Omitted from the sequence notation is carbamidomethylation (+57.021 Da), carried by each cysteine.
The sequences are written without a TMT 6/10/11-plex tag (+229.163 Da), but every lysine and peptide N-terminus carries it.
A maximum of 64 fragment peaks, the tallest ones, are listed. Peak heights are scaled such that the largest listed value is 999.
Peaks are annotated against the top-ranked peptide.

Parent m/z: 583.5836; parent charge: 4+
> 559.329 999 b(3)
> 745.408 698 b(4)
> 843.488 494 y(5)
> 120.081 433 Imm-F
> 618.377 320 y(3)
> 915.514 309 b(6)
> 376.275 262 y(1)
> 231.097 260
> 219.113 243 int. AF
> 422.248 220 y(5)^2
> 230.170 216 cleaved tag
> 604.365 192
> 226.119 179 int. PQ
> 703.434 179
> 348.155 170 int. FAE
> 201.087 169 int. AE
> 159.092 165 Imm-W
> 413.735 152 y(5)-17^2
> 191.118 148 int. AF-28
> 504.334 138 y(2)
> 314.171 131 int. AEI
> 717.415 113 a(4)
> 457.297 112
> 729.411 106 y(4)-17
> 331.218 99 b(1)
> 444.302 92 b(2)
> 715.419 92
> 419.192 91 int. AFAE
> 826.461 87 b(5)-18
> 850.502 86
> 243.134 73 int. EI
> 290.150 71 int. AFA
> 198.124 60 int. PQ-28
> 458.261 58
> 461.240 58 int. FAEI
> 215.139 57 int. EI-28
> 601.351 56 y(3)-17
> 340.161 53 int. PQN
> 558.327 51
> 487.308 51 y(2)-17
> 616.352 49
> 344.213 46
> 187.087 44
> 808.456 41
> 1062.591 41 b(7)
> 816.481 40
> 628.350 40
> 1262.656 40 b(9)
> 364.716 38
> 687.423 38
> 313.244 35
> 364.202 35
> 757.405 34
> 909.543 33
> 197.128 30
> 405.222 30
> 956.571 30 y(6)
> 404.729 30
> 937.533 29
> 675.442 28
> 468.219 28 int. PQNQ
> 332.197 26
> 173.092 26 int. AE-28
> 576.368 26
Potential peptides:
* TIDWVAFAEIIPQNQK	secure, 99%
Mods: only the fixed ones
Molecular formula: C103[13C]8H173N23[15N]2O29
Calculated monoisotopic mass: 2330.3040 Da
Matched intensity: 80%
Cleavages seen: 12 of 15
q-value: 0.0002
Protein match: ATP synthase peripheral stalk subunit d, mitochondrial (ATP5PD, O75947)
Taxon: Homo sapiens
Stretches of unproven order: V5-A6, A8-E9, P12-Q13

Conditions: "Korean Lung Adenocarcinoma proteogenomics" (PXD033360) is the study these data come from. Organism of origin: Homo sapiens. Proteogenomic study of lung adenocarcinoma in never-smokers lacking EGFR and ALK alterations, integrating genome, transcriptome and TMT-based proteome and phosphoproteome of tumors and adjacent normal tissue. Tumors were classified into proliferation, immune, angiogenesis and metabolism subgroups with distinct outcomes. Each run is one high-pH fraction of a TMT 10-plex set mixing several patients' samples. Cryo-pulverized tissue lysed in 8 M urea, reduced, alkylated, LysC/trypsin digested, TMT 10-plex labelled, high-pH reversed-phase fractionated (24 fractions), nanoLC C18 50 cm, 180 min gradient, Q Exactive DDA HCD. The sample: material: lung tissue; clinical group: never-smoker lung adenocarcinoma without EGFR or ALK alteration; extract: tryptic peptides, high-pH reversed-phase fraction, global proteome; fraction: 16. The protease used was trypsin. Note that the data were acquired on Q Exactive with HCD fragmentation.